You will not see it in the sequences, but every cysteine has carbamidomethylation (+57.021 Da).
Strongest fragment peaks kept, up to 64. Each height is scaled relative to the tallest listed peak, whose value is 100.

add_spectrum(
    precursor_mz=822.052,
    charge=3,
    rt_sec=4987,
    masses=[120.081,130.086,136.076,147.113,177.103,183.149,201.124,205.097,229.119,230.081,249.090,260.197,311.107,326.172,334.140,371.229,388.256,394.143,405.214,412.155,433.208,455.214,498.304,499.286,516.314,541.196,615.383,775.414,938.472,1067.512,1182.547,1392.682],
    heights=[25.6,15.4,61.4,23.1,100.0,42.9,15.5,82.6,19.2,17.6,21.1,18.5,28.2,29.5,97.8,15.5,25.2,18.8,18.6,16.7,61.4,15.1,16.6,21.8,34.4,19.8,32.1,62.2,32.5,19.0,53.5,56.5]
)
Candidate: GFEVVYM[+15.9949]TEPIDEYCVQQLK 0.75; or GFEVIYM[+15.9949]SEPIDEYCVQQLK 0.15
More than one sequence is compatible with the scan.
Peak assignments, assuming the first: {"immonium F": 120.08, "y1-NH3": 130.09, "immonium Y": 136.08, "y1": 147.11, "a2": 177.10, "int EV-CO": 201.12, "b2": 205.10, "int EV": 229.12, "int M[+15.9949]T": 249.09, "y2": 260.20, "int YM[+15.9949]": 311.11, "int PID": 326.17, "b3": 334.14, "y3-NH3": 371.23, "y3": 388.26, "int YM[+15.9949]T-H2O": 394.14, "a4": 405.21, "int YM[+15.9949]T": 412.16, "b4": 433.21, "int EPID": 455.21, "y4-H2O": 498.30, "y4-NH3": 499.29, "y4": 516.31, "int YM[+15.9949]TE": 541.20, "y5": 615.38, "y6": 775.41, "y7": 938.47, "y8": 1067.51, "y9": 1182.55, "y11": 1392.68}

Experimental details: The sample analysed here came from Homo sapiens. Sample conditions: clinical group: histologically normal; time: fetal; material: heart; extract: basic reversed-phase peptide fractionation; method: basic reversed-phase fractionation, LTQ Orbitrap Elite; fraction: 02. Protein digestion was performed with trypsin. How were the ions fragmented? By HCD.